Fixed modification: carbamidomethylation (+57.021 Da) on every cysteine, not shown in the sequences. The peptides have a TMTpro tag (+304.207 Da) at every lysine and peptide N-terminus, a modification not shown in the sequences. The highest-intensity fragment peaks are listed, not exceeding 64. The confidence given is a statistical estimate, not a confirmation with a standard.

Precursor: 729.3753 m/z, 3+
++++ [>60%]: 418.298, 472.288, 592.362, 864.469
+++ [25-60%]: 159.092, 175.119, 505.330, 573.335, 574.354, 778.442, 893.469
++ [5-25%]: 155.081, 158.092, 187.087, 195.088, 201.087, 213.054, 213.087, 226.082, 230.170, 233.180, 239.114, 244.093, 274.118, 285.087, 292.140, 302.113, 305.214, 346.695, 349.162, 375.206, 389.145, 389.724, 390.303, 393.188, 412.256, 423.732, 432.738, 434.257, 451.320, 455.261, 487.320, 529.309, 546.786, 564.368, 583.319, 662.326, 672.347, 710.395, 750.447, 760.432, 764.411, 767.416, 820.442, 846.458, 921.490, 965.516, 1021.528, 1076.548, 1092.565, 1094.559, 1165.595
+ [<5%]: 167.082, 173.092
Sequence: LSSWDQAETPGHTPSLR
Confidence: firm
Other possibilities: none close
Share of listed intensity explained: 83% | Bond coverage: 14 of 16 | Order not fixed by the main ion series: P14-L16
Labelled peaks: 864.469: y8; 592.362: b3; 472.288: y4; 418.298: b1; 159.092: imm(W); 893.469: b5; 505.330: b2; 574.354: b3-H2O; 778.442: b4; 573.335: y5; 175.119: y1; 244.093: int(DQ); 346.695: y6-H2O++; 767.416: y7; 965.516: y9; 302.113: int(WD); 1094.559: y10; 305.214: whole tag; 1021.528: b6; 390.303: a1; 750.447: a4; 455.261: y4-NH3; 710.395: y6; 393.188: int(TPGH); 760.432: b4-H2O; 1165.595: y11; 239.114: int(HT); 201.087: int(AE); 423.732: y8-H2O++; 846.458: y8-H2O; 155.081: int(PG); 487.320: b2-H2O; 432.738: y8++; 195.088: int(GH); 1076.548: y10-H2O; 564.368: a3; 1092.565: b7; 274.118: int(SW); 292.140: int(PGH); 389.145: int(SWD); 375.206: y7-H2O++; 158.092: y1-NH3; 173.092: int(AE-CO)

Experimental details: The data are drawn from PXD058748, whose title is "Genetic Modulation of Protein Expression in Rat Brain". Sampled organism(s): Rattus norvegicus. The protease here was trypsin. These are HCD spectra acquired on Orbitrap Fusion.